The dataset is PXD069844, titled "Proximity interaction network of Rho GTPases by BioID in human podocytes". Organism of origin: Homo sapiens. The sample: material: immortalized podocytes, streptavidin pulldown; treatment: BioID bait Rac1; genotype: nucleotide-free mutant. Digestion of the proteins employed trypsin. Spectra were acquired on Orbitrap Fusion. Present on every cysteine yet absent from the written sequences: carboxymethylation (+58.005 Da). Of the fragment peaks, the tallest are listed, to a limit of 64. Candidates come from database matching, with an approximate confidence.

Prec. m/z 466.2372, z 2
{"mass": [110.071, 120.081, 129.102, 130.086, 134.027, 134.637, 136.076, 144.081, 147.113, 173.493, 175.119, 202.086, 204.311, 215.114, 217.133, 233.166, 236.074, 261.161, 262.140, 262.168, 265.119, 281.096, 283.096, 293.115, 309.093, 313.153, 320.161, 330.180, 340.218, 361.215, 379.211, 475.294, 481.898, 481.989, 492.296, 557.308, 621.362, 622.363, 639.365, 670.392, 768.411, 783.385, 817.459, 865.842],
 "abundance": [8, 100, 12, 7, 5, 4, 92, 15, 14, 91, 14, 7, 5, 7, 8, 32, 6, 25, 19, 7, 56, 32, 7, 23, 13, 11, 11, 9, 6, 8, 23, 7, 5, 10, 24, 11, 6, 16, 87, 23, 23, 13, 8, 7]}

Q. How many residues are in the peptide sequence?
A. 7 residues in total.

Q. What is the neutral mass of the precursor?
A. Computed: 930.460 Da. Method: (m/z − 1.00728) × 2.

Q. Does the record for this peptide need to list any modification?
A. No modification to report.

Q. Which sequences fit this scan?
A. YEFLFGR, 99%

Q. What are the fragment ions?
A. 175.119 y1 | 379.211 y3 | 492.296 y4 | 639.365 y5 | 768.411 y6 | 293.115 b2 | 215.114 y2-NH3 | 265.119 a2 | 233.166 FL-CO internal | 261.161 FL internal | 120.081 immonium F | 136.076 immonium Y

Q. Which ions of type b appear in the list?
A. b2.

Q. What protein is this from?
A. PH and SEC7 domain-containing protein 3 (PSD3, Q9NYI0), residues 29 to 35.